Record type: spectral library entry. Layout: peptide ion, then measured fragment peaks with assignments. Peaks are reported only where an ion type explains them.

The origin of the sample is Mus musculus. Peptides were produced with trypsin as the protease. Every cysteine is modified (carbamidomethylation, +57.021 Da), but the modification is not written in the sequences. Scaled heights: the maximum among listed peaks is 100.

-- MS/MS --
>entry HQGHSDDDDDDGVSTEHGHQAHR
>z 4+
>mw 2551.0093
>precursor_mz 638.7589
Product m/z, rel. int., annotation
110.071, 100, immonium H
175.118, 25, y1
203.065, 9, internal SD
230.606, 17, b4 2+
249.098, 8, b2-NH3
266.125, 18, b2
267.108, 7, internal EH
274.122, 7, b5 2+
322.630, 8, b6-H2O 2+
331.635, 25, b6 2+
350.145, 8, internal TEH-H2O
353.180, 7, y6 2+
368.155, 9, internal TEH
380.144, 9, b7-H2O 2+
383.216, 10, y3
389.149, 19, b7 2+
421.709, 18, y7 2+
432.212, 8, a4
446.662, 22, b8 2+
460.204, 17, b4
495.169, 6, b9-H2O 2+
504.180, 23, b9 2+
511.274, 20, y4
536.753, 11, y9 2+
552.682, 8, b10-H2O 2+
561.689, 19, b10 2+
580.270, 59, y10 2+
619.201, 18, b11 2+
629.804, 10, y11 2+
634.252, 7, precursor-H2O 4+
634.505, 14, precursor-NH3 4+
634.751, 8, precursor-NH3 4+ iso1
647.714, 30, b12 2+
648.327, 8, y5
658.313, 44, y12 2+
697.250, 7, b13 2+
705.352, 41, y6
715.831, 30, y13 2+
773.347, 21, y14 2+
821.857, 8, y15-H2O 2+
830.849, 11, y15 2+
842.412, 21, y7
879.355, 7, y16-H2O 2+
888.360, 9, y16 2+
937.364, 7, y17-NH3 2+
945.875, 8, y17 2+
1003.392, 6, y18 2+
1159.528, 7, y10
Est. probability: 0.99

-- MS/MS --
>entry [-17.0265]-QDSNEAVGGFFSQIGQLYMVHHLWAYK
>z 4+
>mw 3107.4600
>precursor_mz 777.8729
Product m/z, rel. int., annotation
101.071, 14, immonium Q
110.072, 10, immonium H
120.081, 100, immonium F
129.102, 14, y1-H2O
136.076, 22, immonium Y
143.118, 13, internal AV-CO
147.113, 9, y1
159.092, 18, immonium W
171.112, 10, internal AV
186.087, 14, internal GQ
202.082, 8, internal SN
216.098, 13, internal SQ
244.094, 7, internal NE
262.118, 13, internal GGF
299.171, 12, internal QIG
310.176, 11, y2
381.214, 11, y3
410.132, 9, b4-H2O
428.141, 17, b4
540.160, 7, b5-NH3
557.184, 65, b5
567.295, 12, y4
610.211, 7, b6-H2O
611.196, 12, b6-NH3
628.221, 27, b6
674.338, 9, y10 2+
727.285, 9, b7
817.435, 14, y6
823.420, 46, y13 2+
879.961, 23, y14 2+
935.480, 9, y15-NH3 2+
954.495, 16, y7
987.507, 25, y16 2+
1053.557, 11, y8
1061.039, 10, y17 2+
1184.599, 12, y9
1347.661, 10, y10
Est. probability: 0.99

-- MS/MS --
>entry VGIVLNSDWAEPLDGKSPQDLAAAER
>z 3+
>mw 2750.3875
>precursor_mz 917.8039
Product m/z, rel. int., annotation
129.102, 17, a2
159.091, 10, immonium W
175.119, 24, y1
183.149, 36, internal PL-CO
185.165, 14, internal IV-CO
211.145, 15, internal PL
213.160, 19, internal IV
270.181, 100, b3
326.170, 12, internal PLD
340.186, 9, internal EPL
341.254, 25, a4
369.250, 32, b4
383.265, 16, internal GIVL
446.234, 10, y4
511.290, 24, internal PLDGK
517.272, 10, y5
621.824, 11, y12 2+
630.359, 31, y6
745.375, 10, y7
784.405, 72, y15 2+
839.923, 14, y16-H2O 2+
848.927, 11, y16 2+
884.443, 21, y17 2+
970.494, 52, y9
977.490, 19, y18 2+
1057.524, 47, y10
1078.512, 20, y20 2+
1127.027, 10, y21-NH3 2+
1135.542, 37, y21 2+
1192.086, 35, y22 2+
1241.618, 15, y23 2+
1242.636, 41, y12
1357.674, 14, y13
1567.809, 49, y15
Est. probability: 0.99

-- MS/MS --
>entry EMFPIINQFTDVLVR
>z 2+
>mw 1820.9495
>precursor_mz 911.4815
Product m/z, rel. int., annotation
101.071, 8, immonium Q
120.081, 100, immonium F
175.119, 24, y1
183.149, 67, internal PI-CO
185.165, 21, internal VL-CO
199.180, 11, internal II-CO
211.144, 54, internal PI
213.160, 13, internal VL
217.134, 5, internal FP-CO
227.176, 12, internal II
233.095, 38, a2
243.081, 6, b2-H2O
245.128, 10, internal FP
261.090, 42, b2
274.187, 6, y2
324.228, 14, internal PII
358.210, 10, internal FPI
387.272, 11, y3
408.158, 6, b3
486.340, 23, y4
487.203, 6, b4-H2O
601.364, 6, y5
699.397, 5, y12-NH3 2+
702.419, 16, y6
707.905, 19, y12 2+
708.409, 21, y12 2+ iso1
849.482, 24, y7
960.515, 6, y8-NH3
977.546, 17, y8
1074.555, 8, y9-NH3
1091.582, 71, y9
1204.668, 51, y10
1317.746, 12, y11
1414.806, 40, y12
1415.806, 49, y12 iso1
Est. probability: 0.99